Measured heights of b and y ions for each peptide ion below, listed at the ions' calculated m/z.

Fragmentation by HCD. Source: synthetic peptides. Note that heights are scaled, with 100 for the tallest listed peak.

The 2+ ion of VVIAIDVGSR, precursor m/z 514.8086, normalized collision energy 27
(175.119,3) = y(1),(199.144,60) = b(2),(312.228,17) = b(3),(319.172,7) = y(3),(323.680,5) = y(6)++
(383.265,11) = b(4),(415.740,19) = y(8)++,(418.241,13) = y(4),(533.268,29) = y(5),(611.376,2) = b(6)
(646.352,42) = y(6),(717.389,70) = y(7),(830.473,100) = y(8),(929.541,5) = y(9)

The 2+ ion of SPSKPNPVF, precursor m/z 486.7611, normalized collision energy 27
(166.086,23) = y(1),(185.092,13) = b(2),(265.155,2) = y(2),(272.124,1) = b(3),(306.161,2) = b(6)++
(354.687,100) = b(7)++,(362.207,8) = y(3),(394.719,2) = y(7)++,(400.219,3) = b(4),(404.222,19) = b(8)++
(443.245,21) = y(8)++,(497.272,1) = b(5),(573.303,6) = y(5),(611.315,45) = b(6),(701.398,2) = y(6)
(708.367,2) = b(7),(788.430,21) = y(7),(807.436,14) = b(8),(885.483,1) = y(8)

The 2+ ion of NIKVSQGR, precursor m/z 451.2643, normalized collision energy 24
(175.119,2) = y(1),(228.134,39) = b(2),(232.140,1) = y(2),(337.701,70) = y(6)++,(356.229,2) = b(3)
(360.199,1) = y(3),(394.243,20) = y(7)++,(447.231,42) = y(4),(455.298,12) = b(4),(546.299,79) = y(5)
(670.388,1) = b(6),(674.394,100) = y(6)

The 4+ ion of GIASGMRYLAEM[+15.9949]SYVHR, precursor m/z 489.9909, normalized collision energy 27
(171.113,31) = b(2),(175.119,15) = y(1),(242.150,5) = b(3),(312.178,11) = y(2),(404.692,15) = y(6)++
(411.246,17) = y(3),(469.213,4) = y(7)++,(504.732,5) = y(8)++,(543.594,11) = y(13)+++,(572.605,26) = y(14)+++
(574.310,12) = y(4),(575.290,23) = b(11)++,(596.284,100) = y(15)+++,(642.806,11) = y(10)++,(661.342,36) = y(5)
(808.377,14) = y(6),(814.887,17) = y(13)++,(858.403,10) = y(14)++,(1008.457,3) = y(8)

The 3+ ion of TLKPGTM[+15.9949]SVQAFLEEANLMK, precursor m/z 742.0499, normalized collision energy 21
(147.113,22) = y(1),(215.139,20) = b(2),(278.153,21) = y(2),(343.234,22) = b(3),(373.199,3) = b(7)++
(391.237,9) = y(3),(416.715,9) = b(8)++,(417.705,3) = y(7)++,(466.250,16) = b(9)++,(474.247,15) = y(8)++
(497.308,1) = b(5),(505.280,26) = y(4),(530.279,33) = b(10)++,(547.781,21) = y(9)++,(565.797,36) = b(11)++
(576.317,23) = y(5),(583.300,9) = y(10)++,(598.356,2) = b(6),(639.332,25) = b(12)++,(647.329,23) = y(11)++
(695.874,17) = b(13)++,(696.863,7) = y(12)++,(705.360,44) = y(6),(740.379,1) = y(13)++,(745.391,5) = b(7)
(760.395,11) = b(14)++,(824.916,7) = b(15)++,(832.423,8) = b(8),(834.403,100) = y(7),(860.435,5) = b(16)++
(917.456,5) = b(17)++,(931.492,24) = b(9),(941.458,32) = y(17)++,(947.487,72) = y(8),(973.998,9) = b(18)++
(1005.505,15) = y(18)++,(1039.518,8) = b(19)++,(1059.550,8) = b(10),(1094.555,50) = y(9),(1130.587,14) = b(11)
(1165.592,35) = y(10),(1277.656,8) = b(12),(1293.651,32) = y(11),(1390.740,1) = b(13),(1392.719,2) = y(12)
(1479.751,1) = y(13)